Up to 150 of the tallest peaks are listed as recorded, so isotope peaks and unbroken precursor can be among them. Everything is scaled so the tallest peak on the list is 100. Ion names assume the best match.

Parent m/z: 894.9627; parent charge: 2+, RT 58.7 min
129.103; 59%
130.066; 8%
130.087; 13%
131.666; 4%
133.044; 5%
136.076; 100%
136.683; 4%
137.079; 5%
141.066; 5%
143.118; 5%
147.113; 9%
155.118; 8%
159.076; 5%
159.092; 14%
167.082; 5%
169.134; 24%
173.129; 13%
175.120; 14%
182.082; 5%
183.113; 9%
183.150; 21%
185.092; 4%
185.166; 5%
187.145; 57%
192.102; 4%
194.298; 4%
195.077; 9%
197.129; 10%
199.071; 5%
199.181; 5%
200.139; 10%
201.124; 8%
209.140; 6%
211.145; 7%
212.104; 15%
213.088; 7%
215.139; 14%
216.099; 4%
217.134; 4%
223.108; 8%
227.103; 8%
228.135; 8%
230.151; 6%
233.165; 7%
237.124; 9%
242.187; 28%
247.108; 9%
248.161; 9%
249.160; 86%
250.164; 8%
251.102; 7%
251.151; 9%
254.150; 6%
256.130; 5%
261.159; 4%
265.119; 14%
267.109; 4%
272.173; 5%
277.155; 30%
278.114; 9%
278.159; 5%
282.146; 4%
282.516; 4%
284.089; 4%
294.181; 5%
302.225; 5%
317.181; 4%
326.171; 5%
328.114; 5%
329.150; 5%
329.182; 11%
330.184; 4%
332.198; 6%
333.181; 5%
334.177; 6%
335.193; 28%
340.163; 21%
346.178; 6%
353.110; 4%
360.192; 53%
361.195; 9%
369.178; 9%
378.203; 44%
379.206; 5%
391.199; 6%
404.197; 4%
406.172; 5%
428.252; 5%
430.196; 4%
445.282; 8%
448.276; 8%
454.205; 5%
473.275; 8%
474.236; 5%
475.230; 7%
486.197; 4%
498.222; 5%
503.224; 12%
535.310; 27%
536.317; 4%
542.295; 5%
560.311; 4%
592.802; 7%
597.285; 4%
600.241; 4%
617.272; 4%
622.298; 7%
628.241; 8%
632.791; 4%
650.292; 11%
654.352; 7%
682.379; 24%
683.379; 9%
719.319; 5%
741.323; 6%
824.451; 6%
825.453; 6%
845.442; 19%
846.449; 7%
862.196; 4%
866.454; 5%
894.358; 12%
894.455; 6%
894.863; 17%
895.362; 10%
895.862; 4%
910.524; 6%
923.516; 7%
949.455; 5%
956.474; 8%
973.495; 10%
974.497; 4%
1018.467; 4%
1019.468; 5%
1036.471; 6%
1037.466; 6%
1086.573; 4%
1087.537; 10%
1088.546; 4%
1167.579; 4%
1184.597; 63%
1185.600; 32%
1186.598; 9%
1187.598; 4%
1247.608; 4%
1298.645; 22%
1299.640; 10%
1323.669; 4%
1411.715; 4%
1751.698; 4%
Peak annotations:
- y1, 147.113
- y2, 248.161
- y3, 335.193
- y4, 448.276
- y5, 535.310
- y6, 682.379
- y7, 845.442
- y8, 973.495
- y9, 1087.537
- y10, 1184.597
- y10++, 592.802
- y11, 1298.645
- y12, 1411.715
- b2, 277.155
- b3, 378.203
- y1-H2O, 129.103
- y1-NH3, 130.087
- y2-H2O, 230.151
- y3-H2O, 317.181
- y8-NH3, 956.474
- y10-NH3, 1167.579
- b3-H2O, 360.192
- b4-H2O, 473.275
- a2, 249.160
- int SL-CO, 173.129
- int SL-H2O, 183.113
- int TI-CO, 187.145
- int TI-H2O, 197.129
- int IN-CO, 200.139
- int SL, 201.124
- int NP, 212.104
- int TI, 215.139
- int IN, 228.135
- int YT-CO, 237.124
- int YT-H2O, 247.108
- int YT, 265.119
- int TIN, 329.182
- int PNQ, 340.163
- int NQY, 406.172
- int NPNQ, 454.205
- int PNQY, 503.224
- int PNQYF, 650.292
- imm Y, 136.076
- imm Y 13C, 137.079
- a2 13C, 250.164
- b2 13C, 278.159
- int TIN 13C, 330.184
- b3-H2O 13C, 361.195
- b3 13C, 379.206
- y5 13C, 536.317
- y6 13C, 683.379
- y7 13C, 846.449
- y8 13C, 974.497
- y9 13C, 1088.546
- y10 13C, 1185.600
- y10 13C2, 1186.598
- y10 13C3, 1187.598
- y11 13C, 1299.640
Sequences that fit: {"LYTINPNQYFSLSTK": "firm, 99%"}
Modified residues: none
Calculated mass: 1787.9094 Da
Error: +0.8 ppm
Matched intensity: 63%

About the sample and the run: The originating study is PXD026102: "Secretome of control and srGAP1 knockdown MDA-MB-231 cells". Sample: Homo sapiens. Sample conditions: strain: MDA-MB-231; material: conditioned medium (secretome); health: breast cancer; time: 48 h conditioning. Enzyme: trypsin. The experiment used Q Exactive HF as its mass spectrometer.